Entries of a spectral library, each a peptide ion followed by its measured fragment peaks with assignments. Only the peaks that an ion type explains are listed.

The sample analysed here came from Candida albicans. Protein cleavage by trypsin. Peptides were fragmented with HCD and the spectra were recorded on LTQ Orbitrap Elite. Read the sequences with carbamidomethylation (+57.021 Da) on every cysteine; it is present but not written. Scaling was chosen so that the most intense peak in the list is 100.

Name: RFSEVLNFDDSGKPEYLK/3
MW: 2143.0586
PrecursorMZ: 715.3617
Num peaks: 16
120.082 95 imm F
129.103 100 y1-H2O
130.087 43 y1-NH3
136.076 78 imm Y
147.114 66 y1
227.103 24 int(PE)
228.136 16 int(LN)
260.198 22 y2
390.169 20 int(PEY)
520.255 38 b4
619.324 63 b5
649.362 45 y5
732.412 37 b6
846.455 43 b7
1036.551 13 y9
1151.559 17 y10
Match confidence: confident, 99%